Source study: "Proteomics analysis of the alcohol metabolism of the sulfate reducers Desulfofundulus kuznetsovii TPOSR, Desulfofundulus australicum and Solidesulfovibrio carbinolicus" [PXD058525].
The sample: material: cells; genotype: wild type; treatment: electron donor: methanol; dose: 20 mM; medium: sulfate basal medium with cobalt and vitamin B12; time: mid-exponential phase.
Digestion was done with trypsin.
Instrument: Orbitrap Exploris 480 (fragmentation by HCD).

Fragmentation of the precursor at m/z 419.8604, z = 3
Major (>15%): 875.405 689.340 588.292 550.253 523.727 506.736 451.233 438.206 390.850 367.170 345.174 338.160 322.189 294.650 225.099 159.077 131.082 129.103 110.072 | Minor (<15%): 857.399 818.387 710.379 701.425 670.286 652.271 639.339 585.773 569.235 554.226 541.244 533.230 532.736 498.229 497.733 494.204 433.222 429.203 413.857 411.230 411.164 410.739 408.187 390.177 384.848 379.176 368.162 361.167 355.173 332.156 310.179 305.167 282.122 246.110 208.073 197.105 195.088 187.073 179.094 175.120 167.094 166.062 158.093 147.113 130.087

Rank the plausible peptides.
SASHGETHEFR 99%

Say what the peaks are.
ion	m/z
imm. H	110.072
a2	131.082
y1-17	158.093
b2	159.077
internal HG-28	167.094
y1	175.120
internal GE	187.073
internal HG	195.088
internal SH-28	197.105
internal SH	225.099
b3	246.110
internal SHG	282.122
y4^2	294.650
y2	322.189
y8^3	338.160
y5^2	345.174
y9^3	367.170
y10^3	390.850
internal SHGE	411.164
parent-18^3	413.857
y7-18^2	429.203
y3-18	433.222
y7^2	438.206
y3	451.233
y8-18^2	497.733
y8^2	506.736
b10-18^2	533.230
y9-18^2	541.244
y9^2	550.253
b6	569.235
y10^2	585.773
y4	588.292
b7-18	652.271
b7	670.286
y5	689.340
y6	818.387
y7-18	857.399
y7	875.405